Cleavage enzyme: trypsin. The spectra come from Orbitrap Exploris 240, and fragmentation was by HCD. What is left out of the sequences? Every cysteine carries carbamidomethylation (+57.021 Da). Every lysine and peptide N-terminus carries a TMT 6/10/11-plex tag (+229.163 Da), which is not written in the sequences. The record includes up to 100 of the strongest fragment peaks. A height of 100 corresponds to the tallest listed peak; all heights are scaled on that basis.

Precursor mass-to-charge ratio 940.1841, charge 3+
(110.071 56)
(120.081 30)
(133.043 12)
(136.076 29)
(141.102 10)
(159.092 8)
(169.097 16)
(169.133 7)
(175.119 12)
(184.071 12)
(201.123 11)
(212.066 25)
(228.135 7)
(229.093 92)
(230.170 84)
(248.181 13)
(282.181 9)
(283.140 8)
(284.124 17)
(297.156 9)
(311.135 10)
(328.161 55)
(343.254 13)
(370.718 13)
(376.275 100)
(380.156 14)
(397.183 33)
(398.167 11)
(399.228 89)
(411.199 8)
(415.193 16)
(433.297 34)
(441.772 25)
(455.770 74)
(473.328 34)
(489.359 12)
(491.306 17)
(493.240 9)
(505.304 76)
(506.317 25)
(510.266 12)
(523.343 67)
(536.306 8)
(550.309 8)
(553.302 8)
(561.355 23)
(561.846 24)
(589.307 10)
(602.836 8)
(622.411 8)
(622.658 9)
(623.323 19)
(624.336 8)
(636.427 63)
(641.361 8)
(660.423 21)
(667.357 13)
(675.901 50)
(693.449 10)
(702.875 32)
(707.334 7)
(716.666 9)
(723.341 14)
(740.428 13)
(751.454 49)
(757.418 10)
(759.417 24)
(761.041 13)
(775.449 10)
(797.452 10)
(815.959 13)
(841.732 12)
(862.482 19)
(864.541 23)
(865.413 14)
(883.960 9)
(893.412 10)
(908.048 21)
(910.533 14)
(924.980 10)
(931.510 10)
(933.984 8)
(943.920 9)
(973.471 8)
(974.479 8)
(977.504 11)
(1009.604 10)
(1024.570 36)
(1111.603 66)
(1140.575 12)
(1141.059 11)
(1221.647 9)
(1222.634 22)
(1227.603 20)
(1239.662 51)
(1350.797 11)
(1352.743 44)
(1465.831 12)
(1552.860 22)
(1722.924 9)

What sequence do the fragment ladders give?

The precursor at m/z 940.1841, charge 3+, has a neutral mass of 2817.530 Da.

y ladder as read from the C-terminus, with water plus a proton (19.018) as the base:
y1 376.275: +357.257 = K(+229.16)
y2 433.297: +57.022 = G
y3 561.355: +128.058 = Q
y4 660.423: +99.068 = V
y5 775.449: +115.026 = D
y6 862.482: +87.033 = S
y7 977.504: +115.022 = D
y8 1140.575: +163.071 = Y
y9 1227.603: +87.028 = S
From the final y ion to the whole peptide (MH+): 1590.93 = a stretch that the mass alone does not identify

The b series is read from the N-terminus and starts from a proton (1.007):
b1 343.254: +342.247 = L/I with the terminal +229.16
b2 506.317: +163.063 = Y
b4 740.428: +234.111 = a gap that could be A + Y, or F + S, or H + P
b5 797.452: +57.024 = G
b6 910.533: +113.081 = L/I
b7 1009.604: +99.071 = V
b ion 1350.797: +341.193 = a stretch that the mass alone does not identify

The complement of y 1227.603 lies 241.15 from b 1350.797: a gap that could be L/I + Q

Result: LY<234.111>GLV<341.193><241.15>SYDSDVQGK, incomplete where a mass is shown. Each L may be isoleucine.

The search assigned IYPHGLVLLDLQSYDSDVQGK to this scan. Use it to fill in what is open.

- PH: calculated 234.112, observed 234.111
- LLD: calculated 341.195, observed 341.193
- LQ: calculated 241.143, observed 241.15
Peptide mass: 2817.532 Da (calculated).

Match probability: 0.99
Fragment ions: 110.071 imm H, 136.076 imm Y, 230.170 cleaved tag, 343.254 b1+, 370.718 b4++, 376.275 y1+, 399.228 b5++, 433.297 y2+, 455.770 b6++, 505.304 b7++, 506.317 b2+, 561.355 y3+, 561.846 b8++, 660.423 y4+, 675.901 b10++, 740.428 b4+, 775.449 y5+, 797.452 b5+, 862.482 y6+, 910.533 b6+, 977.504 y7+, 1009.604 b7+, 1140.575 y8+, 1227.603 y9+, 1350.797 b10+